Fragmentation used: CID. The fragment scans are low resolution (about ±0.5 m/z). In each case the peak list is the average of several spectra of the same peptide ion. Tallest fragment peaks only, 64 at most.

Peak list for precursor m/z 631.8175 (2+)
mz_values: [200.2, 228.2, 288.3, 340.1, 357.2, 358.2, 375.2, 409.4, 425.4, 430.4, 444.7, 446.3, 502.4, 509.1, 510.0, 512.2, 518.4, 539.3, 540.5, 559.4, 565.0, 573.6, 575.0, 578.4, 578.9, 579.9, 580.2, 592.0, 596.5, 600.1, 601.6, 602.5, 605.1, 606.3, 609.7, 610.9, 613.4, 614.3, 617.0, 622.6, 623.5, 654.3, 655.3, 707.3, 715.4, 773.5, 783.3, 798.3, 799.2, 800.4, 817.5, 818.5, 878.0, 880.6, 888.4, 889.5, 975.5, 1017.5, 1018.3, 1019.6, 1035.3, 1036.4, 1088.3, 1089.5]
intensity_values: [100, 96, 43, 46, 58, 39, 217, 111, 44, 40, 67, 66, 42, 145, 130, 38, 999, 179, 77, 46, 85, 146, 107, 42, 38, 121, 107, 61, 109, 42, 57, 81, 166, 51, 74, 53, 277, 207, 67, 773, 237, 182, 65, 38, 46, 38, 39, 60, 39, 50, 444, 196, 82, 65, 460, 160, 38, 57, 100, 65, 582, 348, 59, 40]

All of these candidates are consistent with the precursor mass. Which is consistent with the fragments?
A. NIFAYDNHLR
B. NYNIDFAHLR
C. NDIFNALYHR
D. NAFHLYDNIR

A fits best.

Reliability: very strong, 99%
Interpreted peaks:
288.3  y2
539.3  y4
654.3  y5
817.5  y6
409.4  y6^2
888.4  y7
444.7  y7^2
1035.3  y8
518.4  y8^2
575.0  y9^2
228.2  b2
375.2  b3
446.3  b4
975.5  b8
800.4  y6-NH3
1017.5  y8-H2O
357.2  b3-H2O
707.3  b6-NH3
200.2  a2
622.6  p-H2O^2
655.3  y5 isotope
818.5  y6 isotope
889.5  y7 isotope
1036.4  y8 isotope